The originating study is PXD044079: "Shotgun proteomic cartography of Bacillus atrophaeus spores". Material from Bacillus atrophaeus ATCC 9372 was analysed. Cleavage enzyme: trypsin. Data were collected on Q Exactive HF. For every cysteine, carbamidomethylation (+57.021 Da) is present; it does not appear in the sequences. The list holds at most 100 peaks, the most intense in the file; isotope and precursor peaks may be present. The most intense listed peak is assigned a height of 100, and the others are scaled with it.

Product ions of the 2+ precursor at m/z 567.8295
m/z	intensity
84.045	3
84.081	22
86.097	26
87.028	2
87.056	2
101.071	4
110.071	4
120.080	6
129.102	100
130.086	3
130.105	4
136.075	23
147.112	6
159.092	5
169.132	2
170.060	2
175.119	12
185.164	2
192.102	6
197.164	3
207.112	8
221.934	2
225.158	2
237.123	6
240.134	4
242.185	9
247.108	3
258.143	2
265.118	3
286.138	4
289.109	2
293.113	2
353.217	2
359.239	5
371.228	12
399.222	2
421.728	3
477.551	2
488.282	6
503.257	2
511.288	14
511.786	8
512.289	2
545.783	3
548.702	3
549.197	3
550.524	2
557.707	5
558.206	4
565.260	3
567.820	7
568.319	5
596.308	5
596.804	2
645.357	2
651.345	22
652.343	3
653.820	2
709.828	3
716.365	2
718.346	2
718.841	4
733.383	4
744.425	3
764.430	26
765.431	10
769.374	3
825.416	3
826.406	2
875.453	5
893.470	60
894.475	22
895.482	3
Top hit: LKELYELAR - firm, 99%
Formula: C52H87N13O15
Error: -0.0 ppm
Matched intensity: 55%
Cleavages seen: 7 of 8
Species: Bacillus atrophaeus
Precursor neutral mass: 1133.644 Da
Annotation:
E-H2O immonium 84.045
K-NH3 immonium 84.081
L/I immonium 86.097
Y immonium 136.075
y1 175.119
b2-NH3 225.158
internal-KE-H2O 240.134
b2 242.185
internal-KE 258.143
internal-YE-CO 265.118
internal-YE 293.113
b3-H2O 353.217
y3 359.239
b3 371.228
y4 488.282
y8++ 511.288
y8++ isotope 511.786
y8++ 2nd isotope 512.289
y5 651.345
y5 isotope 652.343
y6 764.430
y6 isotope 765.431
y7-H2O 875.453
y7 893.470
y7 isotope 894.475
y7 2nd isotope 895.482